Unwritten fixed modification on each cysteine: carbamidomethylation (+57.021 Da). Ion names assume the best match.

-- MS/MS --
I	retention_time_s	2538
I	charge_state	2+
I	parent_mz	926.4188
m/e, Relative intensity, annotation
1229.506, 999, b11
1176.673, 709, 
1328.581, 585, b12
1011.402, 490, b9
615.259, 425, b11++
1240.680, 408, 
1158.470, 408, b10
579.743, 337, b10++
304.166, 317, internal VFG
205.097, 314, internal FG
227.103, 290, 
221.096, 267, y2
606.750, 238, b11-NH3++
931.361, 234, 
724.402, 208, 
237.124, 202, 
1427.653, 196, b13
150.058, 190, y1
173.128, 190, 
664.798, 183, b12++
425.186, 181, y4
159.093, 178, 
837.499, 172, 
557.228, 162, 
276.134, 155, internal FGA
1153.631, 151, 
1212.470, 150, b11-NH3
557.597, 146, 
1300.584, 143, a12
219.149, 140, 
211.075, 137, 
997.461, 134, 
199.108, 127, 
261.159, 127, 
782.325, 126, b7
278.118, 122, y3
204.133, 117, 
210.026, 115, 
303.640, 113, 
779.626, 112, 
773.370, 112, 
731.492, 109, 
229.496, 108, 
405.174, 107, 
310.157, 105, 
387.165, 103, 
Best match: DVLDHSDDNFAVVFGAM
Est. probability: 99%
Other candidates: none
Mods: none
Calculated mass: 1850.8145 Da
Matched intensity: 55%
Cleavages seen: 9 of 16
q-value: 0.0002
Neutral mass: 1850.823 Da
Specificity: one end was not made by the enzyme
Order not fixed by the main ion series: D1-D7, D8-N9

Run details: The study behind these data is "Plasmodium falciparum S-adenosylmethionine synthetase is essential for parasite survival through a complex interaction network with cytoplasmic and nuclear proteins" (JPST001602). Experimental condition: organism: Plasmodium falciparum; strain: NF54; extract: streptavidin pull-down of biotinylated proteins; method: nanoLC-MS/MS Orbitrap Exploris 480 DDA positive mode. Proteins were proteolysed with trypsin. Which fragmentation method? HCD.